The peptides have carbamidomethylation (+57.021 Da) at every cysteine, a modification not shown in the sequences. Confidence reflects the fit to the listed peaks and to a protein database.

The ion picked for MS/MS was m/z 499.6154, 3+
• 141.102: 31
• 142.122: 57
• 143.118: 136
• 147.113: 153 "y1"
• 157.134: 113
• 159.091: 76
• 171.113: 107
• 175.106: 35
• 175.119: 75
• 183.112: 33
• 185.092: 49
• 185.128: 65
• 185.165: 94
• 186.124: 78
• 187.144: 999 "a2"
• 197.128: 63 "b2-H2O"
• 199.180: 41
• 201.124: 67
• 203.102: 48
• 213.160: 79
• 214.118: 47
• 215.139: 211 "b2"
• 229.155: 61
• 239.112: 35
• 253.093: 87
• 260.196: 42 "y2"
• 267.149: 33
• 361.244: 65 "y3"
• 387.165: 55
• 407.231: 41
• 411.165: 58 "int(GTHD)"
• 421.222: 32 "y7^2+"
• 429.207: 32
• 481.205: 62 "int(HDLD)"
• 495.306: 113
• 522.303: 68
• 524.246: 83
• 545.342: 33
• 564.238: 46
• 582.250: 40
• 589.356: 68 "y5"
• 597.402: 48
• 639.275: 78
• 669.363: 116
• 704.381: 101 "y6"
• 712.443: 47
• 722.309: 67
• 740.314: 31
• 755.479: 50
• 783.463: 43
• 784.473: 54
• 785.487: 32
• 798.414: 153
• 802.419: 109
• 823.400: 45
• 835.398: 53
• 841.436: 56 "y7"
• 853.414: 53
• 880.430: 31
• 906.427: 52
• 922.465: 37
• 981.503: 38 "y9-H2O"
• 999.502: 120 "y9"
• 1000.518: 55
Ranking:
#1 TLVAIGTHDLDTIK, 99%
PTMs: none
Calculated monoisotopic mass: 1495.8246 Da
Error: -0.2 ppm
From protein: phenylalanine--tRNA ligase (MMYC01_205597, A0A175VYR4)
Position in protein: 146-159
Taxon: Madurella mycetomatis
Residues the ladder does not order: T1-L2, V3-I5, G6-T7, L10-D11

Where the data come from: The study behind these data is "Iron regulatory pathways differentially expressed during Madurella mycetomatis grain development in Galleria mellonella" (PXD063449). Origin (species): Madurella mycetomatis. Sample conditions: strain: MM55; material: mycelia; treatment: iron limitation; time: 7 days; medium: iron-deplete yeast nitrogen base with glucose and glutamine, pH 6.5; extract: SDS lysate, FASP tryptic digest. The digesting enzyme was trypsin. The mass spectrometer used was Q Exactive, with HCD as the fragmentation method.